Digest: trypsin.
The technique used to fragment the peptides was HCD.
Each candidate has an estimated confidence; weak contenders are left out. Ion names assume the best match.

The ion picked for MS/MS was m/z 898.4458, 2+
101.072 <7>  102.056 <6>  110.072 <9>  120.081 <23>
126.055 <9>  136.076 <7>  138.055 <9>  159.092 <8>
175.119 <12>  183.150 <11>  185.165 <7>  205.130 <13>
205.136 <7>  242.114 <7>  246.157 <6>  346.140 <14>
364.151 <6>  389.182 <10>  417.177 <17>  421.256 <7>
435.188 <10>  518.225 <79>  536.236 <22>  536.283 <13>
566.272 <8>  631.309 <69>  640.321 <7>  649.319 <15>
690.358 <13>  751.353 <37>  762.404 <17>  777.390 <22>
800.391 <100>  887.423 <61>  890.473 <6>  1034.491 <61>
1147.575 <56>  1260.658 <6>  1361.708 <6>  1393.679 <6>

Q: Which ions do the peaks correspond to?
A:
y1 175.119
y2 246.157
y8 800.391
y9 887.423
y10 1034.491
y11 1147.575
y12 1260.658
y13 1361.708
b3 364.151
b4 435.188
b5 536.236
b6 649.319
b7 762.404
b3-H2O 346.140
b4-H2O 417.177
b5-H2O 518.225
b6-H2O 631.309
a1 102.056
internal PSG 242.114
immonium F 120.081

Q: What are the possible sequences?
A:
1) (ac)-SFSATILFSPPSGSEAR, almost certain, 99%

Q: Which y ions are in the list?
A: y1, y2, y8, y9, y10, y11, y12 and y13.

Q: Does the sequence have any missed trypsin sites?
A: No.

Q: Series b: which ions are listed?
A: b3, b4, b5, b6 and b7.